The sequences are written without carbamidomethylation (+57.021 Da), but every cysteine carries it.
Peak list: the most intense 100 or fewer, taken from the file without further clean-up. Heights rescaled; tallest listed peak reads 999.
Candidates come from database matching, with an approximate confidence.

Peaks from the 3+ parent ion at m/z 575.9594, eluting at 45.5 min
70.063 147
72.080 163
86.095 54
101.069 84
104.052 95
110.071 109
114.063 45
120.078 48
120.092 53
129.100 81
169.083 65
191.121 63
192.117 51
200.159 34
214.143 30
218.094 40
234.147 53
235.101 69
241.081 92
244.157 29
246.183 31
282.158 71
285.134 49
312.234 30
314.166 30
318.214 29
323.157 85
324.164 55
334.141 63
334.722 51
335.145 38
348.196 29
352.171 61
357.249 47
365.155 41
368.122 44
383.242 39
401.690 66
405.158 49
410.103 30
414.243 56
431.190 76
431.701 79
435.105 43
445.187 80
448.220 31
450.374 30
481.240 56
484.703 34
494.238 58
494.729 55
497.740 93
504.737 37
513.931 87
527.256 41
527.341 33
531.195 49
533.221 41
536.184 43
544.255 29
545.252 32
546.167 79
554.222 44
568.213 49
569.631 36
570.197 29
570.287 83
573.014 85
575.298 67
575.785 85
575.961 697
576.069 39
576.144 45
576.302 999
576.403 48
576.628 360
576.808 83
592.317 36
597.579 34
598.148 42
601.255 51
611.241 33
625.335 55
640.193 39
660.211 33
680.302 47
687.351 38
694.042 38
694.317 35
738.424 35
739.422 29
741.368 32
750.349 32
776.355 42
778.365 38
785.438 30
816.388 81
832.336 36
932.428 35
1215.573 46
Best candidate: none found
Neutral mass: 1724.856 Da

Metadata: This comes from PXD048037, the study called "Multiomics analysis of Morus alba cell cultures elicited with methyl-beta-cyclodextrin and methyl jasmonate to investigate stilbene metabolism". Sample from Morus alba. For digestion, trypsin was used. The instrument was 6550 iFunnel Q-TOF LC/MS, and the fragmentation method was CID.